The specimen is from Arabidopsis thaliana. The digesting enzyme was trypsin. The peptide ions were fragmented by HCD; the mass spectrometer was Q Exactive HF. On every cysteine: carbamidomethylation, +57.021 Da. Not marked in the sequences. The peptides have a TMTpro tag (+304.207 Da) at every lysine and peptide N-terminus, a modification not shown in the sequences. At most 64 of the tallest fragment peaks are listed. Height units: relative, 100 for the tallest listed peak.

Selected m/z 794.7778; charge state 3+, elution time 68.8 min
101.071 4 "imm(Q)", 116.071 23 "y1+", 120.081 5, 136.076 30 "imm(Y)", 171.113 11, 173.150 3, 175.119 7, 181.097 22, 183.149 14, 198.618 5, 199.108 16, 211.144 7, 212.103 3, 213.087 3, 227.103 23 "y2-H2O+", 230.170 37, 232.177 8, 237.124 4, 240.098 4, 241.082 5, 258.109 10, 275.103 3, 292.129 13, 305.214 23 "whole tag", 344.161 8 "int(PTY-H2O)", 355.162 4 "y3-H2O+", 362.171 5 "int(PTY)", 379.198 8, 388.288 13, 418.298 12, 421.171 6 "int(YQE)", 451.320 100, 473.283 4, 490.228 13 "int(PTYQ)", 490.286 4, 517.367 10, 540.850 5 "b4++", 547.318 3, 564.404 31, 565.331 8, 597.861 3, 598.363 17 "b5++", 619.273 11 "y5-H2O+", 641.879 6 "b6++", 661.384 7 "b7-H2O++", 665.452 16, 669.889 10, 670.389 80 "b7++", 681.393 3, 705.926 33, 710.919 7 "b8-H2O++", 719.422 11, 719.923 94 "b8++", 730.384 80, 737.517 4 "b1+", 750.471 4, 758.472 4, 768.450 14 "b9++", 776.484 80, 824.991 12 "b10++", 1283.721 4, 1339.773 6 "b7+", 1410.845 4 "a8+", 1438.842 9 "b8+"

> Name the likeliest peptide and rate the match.
1) KLTEDSGVPIPTYQEP (0.99)

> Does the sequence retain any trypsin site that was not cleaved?
1; cleavage was missed after K1.

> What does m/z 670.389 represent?
m/z 670.389, ion b7++, the first 7 residues (KLTEDSG), charge 2+.

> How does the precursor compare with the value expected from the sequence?
The calculated m/z comes out at 794.7731, for an error of +5.9 ppm.